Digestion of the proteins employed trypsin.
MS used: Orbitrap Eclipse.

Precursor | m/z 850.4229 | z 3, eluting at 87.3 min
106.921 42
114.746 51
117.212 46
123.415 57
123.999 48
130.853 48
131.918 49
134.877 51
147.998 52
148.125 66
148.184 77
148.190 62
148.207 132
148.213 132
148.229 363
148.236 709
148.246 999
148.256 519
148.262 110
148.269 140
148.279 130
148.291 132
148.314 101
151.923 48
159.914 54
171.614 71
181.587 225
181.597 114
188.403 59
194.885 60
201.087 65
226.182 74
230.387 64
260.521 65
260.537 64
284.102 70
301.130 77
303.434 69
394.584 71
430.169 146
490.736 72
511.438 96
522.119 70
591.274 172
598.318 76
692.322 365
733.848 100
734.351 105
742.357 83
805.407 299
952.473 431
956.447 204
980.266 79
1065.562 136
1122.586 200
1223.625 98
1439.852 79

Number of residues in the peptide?
Residue count: 23.

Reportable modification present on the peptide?
No modifications to list.

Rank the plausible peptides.
WNEVNVDVVAEATGLFLTDETAR
Est. probability: 0.99

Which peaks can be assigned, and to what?
952.473 y(8), 692.322 y(6), 805.407 y(7), 956.447 b(8), 1122.586 y(10), 591.274 y(5), 430.169 b(3), 1065.562 y(9), 1223.625 y(11), 742.357 b(6), 301.130 b(2), 284.102 b(2)-17